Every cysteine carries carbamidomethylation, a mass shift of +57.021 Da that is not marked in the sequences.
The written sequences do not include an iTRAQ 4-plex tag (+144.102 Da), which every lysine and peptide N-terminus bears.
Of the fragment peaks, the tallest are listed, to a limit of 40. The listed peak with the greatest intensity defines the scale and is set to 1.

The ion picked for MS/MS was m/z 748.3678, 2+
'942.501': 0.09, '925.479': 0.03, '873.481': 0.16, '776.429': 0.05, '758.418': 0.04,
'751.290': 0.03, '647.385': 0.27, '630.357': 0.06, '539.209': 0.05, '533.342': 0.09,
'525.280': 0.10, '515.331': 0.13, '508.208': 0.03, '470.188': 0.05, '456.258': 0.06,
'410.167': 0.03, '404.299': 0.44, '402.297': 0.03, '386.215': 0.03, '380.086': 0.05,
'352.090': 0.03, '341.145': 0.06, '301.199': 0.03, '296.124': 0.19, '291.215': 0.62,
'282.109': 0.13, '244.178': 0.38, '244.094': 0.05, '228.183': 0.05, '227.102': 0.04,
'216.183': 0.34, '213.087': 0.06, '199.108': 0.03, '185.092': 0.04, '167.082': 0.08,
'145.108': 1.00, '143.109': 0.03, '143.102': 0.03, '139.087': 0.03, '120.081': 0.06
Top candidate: VPDS(+79.97)PENELK, firm
Calculated monoisotopic mass: 1494.7211 Da; Precursor mass error: -0.0 ppm; Share of listed intensity explained: 83%; Cleavages seen: 8 of 9; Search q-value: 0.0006; Source protein: InaD-like protein (PATJ, Q8NI35); Order not shown by the fragments: P2-D3
Peak assignments:
ion	m/z
intact tag	145.108
int(PD-CO)	185.092
int(PE-CO)	199.108
int(PD)	213.087
a1	216.183
int(PE)	227.102
int(EN)	244.094
b1	244.178
y1	291.215
int(PEN)	341.145
int(PDS(+79.97))	380.086
y2	404.299
b3	456.258
int(PENE)	470.188
y3-H2O	515.331
b4-H3PO4	525.280
y3	533.342
y4-NH3	630.357
y4	647.385
y5-H2O	758.418
y5	776.429
y6	873.481
y7-H3PO4	942.501

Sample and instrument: The biological material was derived from Homo sapiens. Quantitative phosphoproteomics comparing a metastatic clone of the colorectal cancer cell line HCT116 with its non-metastatic parent clone. Experimental condition: strain: HCT116; material: cells; extract: IMAC phosphopeptide enrichment; itraq mix: metastatic clone (116, 117) and non-metastatic parent clone (114, 115). Protein cleavage by trypsin. Instrument = LTQ Orbitrap Velos.